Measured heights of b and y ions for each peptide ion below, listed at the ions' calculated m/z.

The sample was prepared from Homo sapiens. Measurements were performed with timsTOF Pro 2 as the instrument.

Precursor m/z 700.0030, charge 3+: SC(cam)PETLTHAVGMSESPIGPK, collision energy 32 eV
248.070 66 b2
414.271 44 y4
511.324 32 y5
598.356 42 y6
655.332 95 y13 2+
727.398 24 y7
812.922 59 y16 2+
814.430 36 y8
925.969 100 y18 2+
945.471 20 y9
1002.492 35 y10
1101.561 18 y11

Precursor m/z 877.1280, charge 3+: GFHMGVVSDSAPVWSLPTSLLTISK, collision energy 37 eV
561.361 88 y5
673.390 94 y12 2+
728.355 57 b7
779.361 68 b15 2+
815.387 40 b8
835.903 68 b16 2+
862.524 32 y8
959.577 67 y9
978.470 100 b19 2+
1017.446 36 b10
1072.661 51 y10
1088.483 16 b11
1159.693 41 y11
1284.604 32 b13
1345.773 31 y12
1444.841 88 y13

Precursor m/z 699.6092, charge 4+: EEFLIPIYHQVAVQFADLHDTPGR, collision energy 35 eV
406.161 66 b3
430.241 100 y4
491.241 6 y9 2+
519.245 65 b4
545.268 25 y5
564.775 64 y10 2+
678.339 93 y12 2+
682.327 55 y6
713.857 66 y13 2+
763.392 50 y14 2+
770.414 34 b13 2+
795.411 97 y7
827.421 72 y15 2+
895.950 51 y16 2+
910.438 75 y8
977.482 47 y17 2+
981.475 7 y9
1034.024 79 y18 2+
1082.550 74 y19 2+
1128.543 34 y10

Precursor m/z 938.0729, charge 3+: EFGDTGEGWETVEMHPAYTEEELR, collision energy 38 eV
288.203 36 y2
550.214 70 b5
554.269 67 y9 2+
607.236 78 b6
688.319 86 y11 2+
736.278 73 b7
752.840 52 y12 2+
776.378 24 y6
793.300 65 b8
802.375 48 y13 2+
852.898 86 y14 2+
917.420 76 y15 2+
937.388 56 b17 2+
939.442 58 y7
979.379 34 b9
1010.459 90 y16 2+
1010.479 41 y8
1038.970 100 y17 2+
1103.491 72 y18 2+
1107.532 39 y9
1132.002 83 y19 2+
1133.965 83 b20 2+
1182.526 50 y20 2+
1240.040 32 y21 2+
1244.591 69 y10
1268.550 54 y22 2+

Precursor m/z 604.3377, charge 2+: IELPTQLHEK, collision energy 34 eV
413.214 100 y3
682.377 54 b6
852.457 56 y7
965.541 16 y8
1094.584 29 y9

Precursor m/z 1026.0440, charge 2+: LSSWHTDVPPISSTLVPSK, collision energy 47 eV
331.198 50 y3
430.266 41 y4
611.294 100 b5
712.341 74 b6
731.430 26 y7
818.462 53 y8
827.368 38 b7
926.437 19 b8
1028.599 37 y10
1125.651 37 y11
1339.747 61 y13

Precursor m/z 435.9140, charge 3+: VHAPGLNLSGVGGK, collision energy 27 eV
261.156 72 y3
308.172 74 b3
360.224 38 y4
417.246 54 y5
462.246 91 b5
504.278 100 y6
575.330 66 b6
617.362 44 y7
689.373 72 b7
731.405 42 y8
802.457 37 b8

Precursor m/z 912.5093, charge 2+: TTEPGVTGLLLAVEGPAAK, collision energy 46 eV
218.150 56 y2
386.240 66 y4
443.261 66 y5
486.219 26 b5
572.304 52 y6
585.288 40 b6
671.372 32 y7
686.336 49 b7
742.409 100 y8
743.357 46 b8
855.493 58 y9
856.441 47 b9
968.578 20 y10
969.525 22 b10
1081.662 17 y11
1082.609 38 b11
1138.683 39 y12
1239.731 23 y13
1338.799 3 y14
1395.821 13 y15

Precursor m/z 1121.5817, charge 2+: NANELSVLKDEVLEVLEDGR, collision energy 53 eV
347.167 75 y3
429.173 62 b4
542.257 100 b5
589.294 61 y5
688.362 60 y6
728.357 48 b7
817.405 56 y7
841.441 73 b8
930.489 60 y8
969.536 62 b9
1029.557 25 y9
1158.600 75 y10
1273.627 94 y11
1312.674 49 b12
1401.722 43 y12